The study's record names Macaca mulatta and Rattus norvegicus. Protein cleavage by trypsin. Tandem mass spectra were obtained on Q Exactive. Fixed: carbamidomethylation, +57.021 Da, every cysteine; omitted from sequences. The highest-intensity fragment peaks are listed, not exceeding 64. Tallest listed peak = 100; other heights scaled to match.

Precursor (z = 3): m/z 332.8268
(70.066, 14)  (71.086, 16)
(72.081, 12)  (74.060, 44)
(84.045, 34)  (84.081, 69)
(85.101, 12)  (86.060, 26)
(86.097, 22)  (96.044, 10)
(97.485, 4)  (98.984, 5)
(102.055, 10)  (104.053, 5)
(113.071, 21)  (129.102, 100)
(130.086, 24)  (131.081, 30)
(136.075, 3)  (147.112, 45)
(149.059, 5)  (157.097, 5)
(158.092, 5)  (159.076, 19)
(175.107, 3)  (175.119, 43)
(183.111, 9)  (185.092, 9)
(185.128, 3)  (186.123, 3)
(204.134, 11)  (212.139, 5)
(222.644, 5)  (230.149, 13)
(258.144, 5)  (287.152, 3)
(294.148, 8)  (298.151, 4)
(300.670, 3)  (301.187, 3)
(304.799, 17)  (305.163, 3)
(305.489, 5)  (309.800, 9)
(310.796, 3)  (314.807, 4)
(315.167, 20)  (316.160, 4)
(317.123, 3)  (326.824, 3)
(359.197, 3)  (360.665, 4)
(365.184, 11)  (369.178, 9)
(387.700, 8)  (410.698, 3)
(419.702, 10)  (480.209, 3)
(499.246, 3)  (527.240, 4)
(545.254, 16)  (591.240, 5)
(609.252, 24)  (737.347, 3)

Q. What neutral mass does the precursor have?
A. It comes to 995.459 Da, via (m/z − 1.00728) × 3.

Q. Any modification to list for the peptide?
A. Yep: oxidation on M8.

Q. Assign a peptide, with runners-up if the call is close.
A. GTTKEDAM(ox)K
Chance of being right: 0.99

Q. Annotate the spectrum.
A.
74.060 → y1 2+
84.045 → Imm-E-H2O
84.081 → Imm-K-NH3
102.055 → Imm-E
104.053 → Imm-M
129.102 → y1-H2O
130.086 → y1-NH3
131.081 → a2
147.112 → y1
159.076 → b2
230.149 → y2-CH4SO
294.148 → y2
301.187 → y3-CH4SO
326.824 → precursor-H2O 3+
360.665 → y6-NH3 2+
365.184 → y3
369.178 → y6 2+
387.700 → y7-CH4SO 2+
410.698 → y7-H2O 2+
419.702 → y7 2+
480.209 → y4
499.246 → b5-H2O
545.254 → y5-CH4SO
591.240 → y5-H2O
609.252 → y5
737.347 → y6

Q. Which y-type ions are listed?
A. y1, y2, y3, y4, y5, y6 and y7.